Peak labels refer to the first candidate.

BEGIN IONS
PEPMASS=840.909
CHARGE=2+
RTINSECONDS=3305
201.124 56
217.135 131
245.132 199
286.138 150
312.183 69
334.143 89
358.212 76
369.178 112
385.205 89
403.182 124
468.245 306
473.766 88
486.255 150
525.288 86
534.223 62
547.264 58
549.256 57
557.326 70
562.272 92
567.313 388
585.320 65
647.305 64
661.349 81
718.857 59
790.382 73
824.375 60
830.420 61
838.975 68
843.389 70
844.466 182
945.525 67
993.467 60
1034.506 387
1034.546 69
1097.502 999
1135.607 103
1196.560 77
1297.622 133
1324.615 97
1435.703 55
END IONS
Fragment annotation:
mz,ion
562.27,y4
661.35,y5 +V
790.38,y6 +E
1034.51,y8 +PF
718.86,y12++
245.13,b2 +LM
358.21,b3 +I
647.31,b6 +SSD
217.14,a2
403.18,internal ISSD
Peptide candidates:
  LMISSDPFEVQVC[+57.0215]R	90%
Modifications: carbamidomethylation on C13; Share of listed intensity explained: 24%; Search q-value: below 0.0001; Source protein: DNA-directed RNA polymerase III subunit 2 (NRPC2, F4KD38); Observed mass: 1679.803 Da

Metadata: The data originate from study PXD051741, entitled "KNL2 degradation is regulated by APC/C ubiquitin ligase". The biological source of the sample is Arabidopsis thaliana. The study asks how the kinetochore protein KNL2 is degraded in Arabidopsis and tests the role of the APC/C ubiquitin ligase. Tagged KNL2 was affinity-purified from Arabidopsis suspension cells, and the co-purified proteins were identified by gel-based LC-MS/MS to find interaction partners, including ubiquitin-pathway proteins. Sample details: extract: IgG bead affinity purification, in-gel tryptic digest. Digestion: trypsin. These spectra were measured on maXis.